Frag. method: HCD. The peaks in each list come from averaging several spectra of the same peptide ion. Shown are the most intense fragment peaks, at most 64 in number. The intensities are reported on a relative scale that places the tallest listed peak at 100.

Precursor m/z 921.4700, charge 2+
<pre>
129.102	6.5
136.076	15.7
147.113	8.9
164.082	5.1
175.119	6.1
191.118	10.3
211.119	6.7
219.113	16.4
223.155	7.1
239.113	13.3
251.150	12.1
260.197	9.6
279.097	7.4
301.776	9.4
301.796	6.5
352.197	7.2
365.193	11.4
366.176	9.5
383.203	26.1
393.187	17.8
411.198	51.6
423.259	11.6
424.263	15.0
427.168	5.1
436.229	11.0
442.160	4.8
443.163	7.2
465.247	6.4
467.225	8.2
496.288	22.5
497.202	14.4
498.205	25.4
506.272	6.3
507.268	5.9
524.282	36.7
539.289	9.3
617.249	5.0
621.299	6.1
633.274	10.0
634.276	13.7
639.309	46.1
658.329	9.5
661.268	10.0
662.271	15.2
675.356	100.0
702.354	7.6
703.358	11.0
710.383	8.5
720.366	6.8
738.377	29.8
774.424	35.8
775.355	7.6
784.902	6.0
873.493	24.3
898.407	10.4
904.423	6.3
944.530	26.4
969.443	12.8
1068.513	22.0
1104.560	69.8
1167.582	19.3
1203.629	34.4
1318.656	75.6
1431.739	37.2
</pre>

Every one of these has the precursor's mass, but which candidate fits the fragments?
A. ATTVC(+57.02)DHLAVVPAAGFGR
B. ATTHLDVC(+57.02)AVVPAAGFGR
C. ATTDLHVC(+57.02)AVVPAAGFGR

Option B: ATTHLDVC(+57.02)AVVPAAGFGR.

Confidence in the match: 99%
Ion assignments: y7 (675.356), y13 (1318.656), y11 (1104.560), b4 (411.198), b6 (639.309), y14 (1431.739), b5 (524.282), y8 (774.424), y12 (1203.629), b7 (738.377), y10 (944.530), a4 (383.203), y9 (873.493), a5 (496.288), b10 (1068.513), b11 (1167.582), b4-H2O (393.187), int TH (239.113), b9 (969.443), int HL (251.150), y4 (436.229), b8 (898.407), int HLD (366.176), y7-NH3 (658.329), a7 (710.383), int THLD (467.225), int THL (352.197), int HL-CO (223.155), b7-H2O (720.366), int TH-CO (211.119), int HLDV (465.247), b5-H2O (506.272), b6-H2O (621.299), y1 (175.119), y15²⁺ (784.902), y5 (507.268)